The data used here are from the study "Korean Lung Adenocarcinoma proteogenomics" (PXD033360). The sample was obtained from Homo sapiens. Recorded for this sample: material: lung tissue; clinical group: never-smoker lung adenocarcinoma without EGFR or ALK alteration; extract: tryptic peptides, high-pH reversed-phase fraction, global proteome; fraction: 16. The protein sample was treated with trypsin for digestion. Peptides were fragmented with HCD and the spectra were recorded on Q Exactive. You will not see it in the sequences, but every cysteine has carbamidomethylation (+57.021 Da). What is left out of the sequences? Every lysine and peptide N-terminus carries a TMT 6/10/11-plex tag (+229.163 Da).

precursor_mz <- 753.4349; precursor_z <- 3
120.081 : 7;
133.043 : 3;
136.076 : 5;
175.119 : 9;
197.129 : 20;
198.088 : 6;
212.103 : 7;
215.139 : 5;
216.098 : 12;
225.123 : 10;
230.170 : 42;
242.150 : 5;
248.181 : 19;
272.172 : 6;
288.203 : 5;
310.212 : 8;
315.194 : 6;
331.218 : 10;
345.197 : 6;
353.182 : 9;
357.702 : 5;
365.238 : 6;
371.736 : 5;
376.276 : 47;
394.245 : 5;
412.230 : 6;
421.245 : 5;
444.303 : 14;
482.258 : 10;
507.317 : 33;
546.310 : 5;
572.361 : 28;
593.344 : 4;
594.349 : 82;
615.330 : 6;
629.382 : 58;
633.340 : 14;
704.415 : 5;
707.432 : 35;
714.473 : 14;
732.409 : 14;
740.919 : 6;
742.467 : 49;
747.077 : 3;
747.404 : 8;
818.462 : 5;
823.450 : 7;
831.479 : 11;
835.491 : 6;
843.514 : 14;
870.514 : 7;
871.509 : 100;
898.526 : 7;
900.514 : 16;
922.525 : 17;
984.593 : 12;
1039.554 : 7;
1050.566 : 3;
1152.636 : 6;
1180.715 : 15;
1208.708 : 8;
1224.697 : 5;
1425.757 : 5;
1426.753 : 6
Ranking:
1. TLQGLEIE(-h2o)LQSQLSMK (confidence 65%)
2. TIQGLEIE(-h2o)LQSQLSMK (confidence 25%)
The I/L forms fit the peaks equally well.
Measured neutral mass: 2257.283 Da
Matched peaks for the first candidate: IE(-h2o)-CO internal = 197.13, QS-H2O internal = 198.09, QS internal = 216.10, IE(-h2o) internal = 225.12, cleaved tag = 230.17, LQ internal = 242.15, b1 = 331.22, E(-h2o)LQ internal = 353.18, y1 = 376.28, b2 = 444.30, y2 = 507.32, b3 = 572.36, y3 = 594.35, b4 = 629.38, y4 = 707.43, a5 = 714.47, b5 = 742.47, y5-NH3 = 818.46, y5 = 835.49, a6 = 843.51, b6 = 871.51, y6 = 922.53, b7 = 984.59, a9 = 1180.72, b9 = 1208.71